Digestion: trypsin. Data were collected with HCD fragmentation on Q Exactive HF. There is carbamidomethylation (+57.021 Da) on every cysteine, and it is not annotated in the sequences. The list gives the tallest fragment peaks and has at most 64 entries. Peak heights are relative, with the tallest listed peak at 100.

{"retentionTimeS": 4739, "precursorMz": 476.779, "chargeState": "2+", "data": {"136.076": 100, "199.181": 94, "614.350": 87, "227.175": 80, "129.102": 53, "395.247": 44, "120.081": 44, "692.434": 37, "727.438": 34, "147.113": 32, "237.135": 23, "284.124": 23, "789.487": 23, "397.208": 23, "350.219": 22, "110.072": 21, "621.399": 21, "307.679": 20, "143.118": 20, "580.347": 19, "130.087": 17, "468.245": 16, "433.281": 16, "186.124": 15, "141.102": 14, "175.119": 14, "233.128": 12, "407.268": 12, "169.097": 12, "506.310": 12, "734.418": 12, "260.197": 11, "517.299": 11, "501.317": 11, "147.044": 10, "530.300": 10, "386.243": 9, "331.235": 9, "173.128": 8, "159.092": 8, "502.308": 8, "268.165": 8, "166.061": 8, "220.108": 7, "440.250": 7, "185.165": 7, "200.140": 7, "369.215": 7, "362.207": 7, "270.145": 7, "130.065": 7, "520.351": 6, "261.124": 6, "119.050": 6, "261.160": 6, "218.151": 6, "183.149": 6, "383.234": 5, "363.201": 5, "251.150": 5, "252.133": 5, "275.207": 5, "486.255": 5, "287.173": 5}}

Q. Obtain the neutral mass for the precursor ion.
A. 951.543 Da, from (m/z − 1.00728) × 2.

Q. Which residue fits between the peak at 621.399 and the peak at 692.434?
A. They sit 71.035 apart, and that matches alanine (A) (residue mass 71.037).

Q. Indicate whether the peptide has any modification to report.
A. No reportable modification.

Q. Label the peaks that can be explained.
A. 136.076 is immonium Y, 129.102 is y(1)-H2O, 395.247 is y(7)^2+, 120.081 is immonium F, 692.434 is y(6), 147.113 is y(1), 789.487 is y(7), 621.399 is y(5), 130.087 is y(1)-NH3, 233.128 is a(2), 407.268 is y(3), 260.197 is y(2), 530.300 is int. PATLF, 386.243 is y(7)-H2O^2+, 362.207 is int. TLF, 270.145 is int. PAT, 520.351 is y(4), 261.124 is b(2), 252.133 is int. PAT-H2O

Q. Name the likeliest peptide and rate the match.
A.
1) YPATLFLK [99%]
Looks chimeric with: VHLVGIDIFTGKK/3 at m/z 476.29, with 237.135 is b(2), 275.207 is y(2), 350.219 is b(3), 506.310 is b(5), 580.347 is y(5), 734.418 is b(7)